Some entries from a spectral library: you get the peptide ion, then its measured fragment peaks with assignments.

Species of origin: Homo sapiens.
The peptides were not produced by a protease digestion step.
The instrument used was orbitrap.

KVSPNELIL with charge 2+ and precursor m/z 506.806
120.081 7
121.065 2
126.128 1
129.103 10
131.139 1
132.102 14 y1
136.076 12
143.119 2
159.092 3
167.017 21
169.013 10
171.113 1
173.129 5
183.012 3
183.113 2
183.150 2
185.007 1
197.165 2
199.181 2
201.124 2
229.119 3
245.187 5 y2
253.094 2
253.243 2
255.262 2
257.256 2
259.275 2
261.114 2
271.079 3
287.074 4
289.071 3
302.085 3
304.079 1
315.203 3 b3
341.147 8 internal PNE
366.179 2
391.162 2
423.199 3
428.179 7 internal SPNE
448.185 2
454.231 6 internal PNEL
455.082 2
472.109 8
487.136 2
488.141 11
489.136 100
505.205 2
513.268 1
526.300 6 b5
541.263 7
566.293 1
567.298 4
627.345 3 a6
637.330 3 b6-18
638.314 5 b6-17
654.348 1
655.343 26 b6
666.367 2
740.432 7 a7
750.417 3 b7-18
751.407 2 b7-17
768.427 15 b7
881.503 2
1361.809 4
Confidence in the match: 99%

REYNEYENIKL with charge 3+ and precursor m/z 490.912
120.081 32
129.103 65
132.102 19 y1
136.076 100 imm Y
155.082 5
165.055 12
166.087 8
173.093 14
173.129 4
181.061 4
182.082 19
183.113 4
197.129 4
200.140 10
201.088 8
201.124 6
203.103 6
215.139 4
217.083 11
226.083 5
229.119 3
231.099 5
242.187 5 y2-18
243.135 11
243.171 3 y2-17
244.094 9
244.214 3
245.078 12
247.109 5
260.198 13 y2
265.119 5
286.152 11 b2
293.115 5
317.146 4
344.125 3
359.122 5
382.135 4
407.158 5 internal EYN
420.995 7
421.221 7 a3
425.662 7
449.216 12 b3
455.262 4
473.181 4
482.202 4
487.326 3 y4
518.238 4
535.264 6 a4
546.233 4 b4-17
563.259 25 b4
598.356 4 y5-18
600.776 5
616.367 5 y5
623.283 6
657.321 3
664.308 22 a5
675.275 9 b5-17
692.302 27 b5
746.443 6
764.383 3
792.333 7
852.369 5
855.367 3 b6
1098.459 3 b8
Confidence in the match: 99%

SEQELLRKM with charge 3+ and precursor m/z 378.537
120.081 8
123.081 4
127.087 7
129.066 9
129.103 19
139.076 3
150.059 5 y1
154.050 9
155.082 7
169.087 3
171.077 9
175.120 3
189.088 26 a2
195.077 4
199.181 3
202.090 4
212.104 6
217.083 7 b2
227.188 3
230.115 3
240.099 9
241.083 3
244.214 25
251.103 16
251.151 4
253.167 3
258.110 3
271.144 6
275.126 7
285.205 5
287.124 4
291.158 4
293.137 3
311.147 9
321.132 5
332.212 71
347.183 6
348.206 6
360.207 100
369.142 3
371.240 7
398.289 5 internal LRK
417.230 4 y3-17
434.255 15 y3
502.281 9
503.275 4
511.374 5 internal LLRK
517.279 5
530.316 4 y4-17
547.340 28 y4
579.283 3
601.351 10
623.353 3
660.425 34 y5
750.465 5
751.446 4
769.460 15
771.454 12 y6-18
789.468 22 y6
880.492 4
882.492 5
899.516 29 y7-18
900.502 13 y7-17
1005.547 7
Confidence in the match: 99%